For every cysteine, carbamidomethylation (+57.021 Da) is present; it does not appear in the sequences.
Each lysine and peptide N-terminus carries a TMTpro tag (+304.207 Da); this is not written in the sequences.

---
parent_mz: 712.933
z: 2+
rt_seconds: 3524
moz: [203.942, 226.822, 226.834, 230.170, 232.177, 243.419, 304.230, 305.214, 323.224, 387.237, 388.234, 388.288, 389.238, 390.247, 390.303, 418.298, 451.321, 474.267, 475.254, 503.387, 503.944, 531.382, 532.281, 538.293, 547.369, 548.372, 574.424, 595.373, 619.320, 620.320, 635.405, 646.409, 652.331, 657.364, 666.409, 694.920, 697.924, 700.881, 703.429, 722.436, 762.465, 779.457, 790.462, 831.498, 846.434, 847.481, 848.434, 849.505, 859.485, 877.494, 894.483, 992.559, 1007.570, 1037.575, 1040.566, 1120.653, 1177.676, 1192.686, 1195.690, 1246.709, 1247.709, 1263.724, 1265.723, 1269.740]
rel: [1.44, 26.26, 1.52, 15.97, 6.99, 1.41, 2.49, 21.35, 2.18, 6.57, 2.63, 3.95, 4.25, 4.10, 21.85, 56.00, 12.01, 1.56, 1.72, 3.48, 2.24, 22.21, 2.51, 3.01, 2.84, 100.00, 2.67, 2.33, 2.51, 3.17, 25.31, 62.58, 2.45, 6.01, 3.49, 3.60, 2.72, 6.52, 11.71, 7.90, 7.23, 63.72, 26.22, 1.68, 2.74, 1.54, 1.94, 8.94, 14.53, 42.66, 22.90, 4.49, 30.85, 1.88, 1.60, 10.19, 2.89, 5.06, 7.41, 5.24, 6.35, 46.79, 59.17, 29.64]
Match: LLDGSSPK
Confidence in the match: near certain, 99%
Not ruled out: none
Mods: only the fixed ones | Monoisotopic mass: 1423.8532 Da | Backbone bonds with an ion: 7 of 7 | Stretches of unproven order: none
Interpreted peaks: y1 (451.321), y2 (548.372), y3 (635.405), y4 (722.436), y5 (779.457), y6 (894.483), y7 (1007.570), b1 (418.298), b2 (531.382), b3 (646.409), b4 (703.429), b5 (790.462), b6 (877.494), b6-H2O (859.485), a1 (390.303), a2 (503.387), a5 (762.465), whole tag (305.214)

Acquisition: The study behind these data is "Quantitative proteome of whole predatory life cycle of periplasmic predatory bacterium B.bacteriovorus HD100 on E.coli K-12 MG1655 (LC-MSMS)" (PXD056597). The biological source of the sample is Bdellovibrio bacteriovorus HD100. The study measures the proteome of the predatory bacterium Bdellovibrio bacteriovorus HD100 across its whole predatory life cycle on Escherichia coli K-12 MG1655 prey, sampling from 15 min to 7 h after mixing, plus attack-phase predator and prey-only controls. Each biological replicate (five in total) was TMTpro 18-plex labelled with a pooled reference, then fractionated at high pH before LC-MS/MS. Recorded for this sample: strain: HD100 and K-12 MG1655; material: cell pellet; genotype: wild type; medium: Ca/HEPES buffer. Digestion of the proteins employed trypsin. Instrument = Orbitrap Fusion Lumos.